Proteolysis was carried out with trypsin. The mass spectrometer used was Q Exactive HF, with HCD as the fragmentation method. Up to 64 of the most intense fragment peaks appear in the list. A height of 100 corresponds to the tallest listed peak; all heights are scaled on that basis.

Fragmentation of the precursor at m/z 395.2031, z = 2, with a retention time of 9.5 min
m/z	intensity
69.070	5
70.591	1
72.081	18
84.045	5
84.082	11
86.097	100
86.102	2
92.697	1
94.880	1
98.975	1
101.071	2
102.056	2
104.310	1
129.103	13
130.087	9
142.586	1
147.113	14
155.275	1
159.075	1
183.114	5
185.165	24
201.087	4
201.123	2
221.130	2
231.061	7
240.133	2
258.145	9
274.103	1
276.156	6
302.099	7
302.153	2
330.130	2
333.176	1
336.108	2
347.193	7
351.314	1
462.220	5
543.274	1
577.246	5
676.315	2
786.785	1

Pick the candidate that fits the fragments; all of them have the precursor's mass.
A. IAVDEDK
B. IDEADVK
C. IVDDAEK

C = IVDDAEK.

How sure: 99%
Annotation:
- 72.081: V immonium
- 84.045: E-H2O immonium
- 84.082: K-NH3 immonium
- 86.097: L/I immonium
- 102.056: E immonium
- 129.103: y1-H2O+
- 130.087: y1-NH3+
- 147.113: y1+
- 185.165: a2+
- 201.087: int(AE)
- 231.061: int(DD)
- 258.145: y2-H2O+
- 276.156: y2+
- 302.099: int(DDA)
- 330.130: int(VDD)
- 347.193: y3+
- 462.220: y4+
- 577.246: y5+
- 676.315: y6+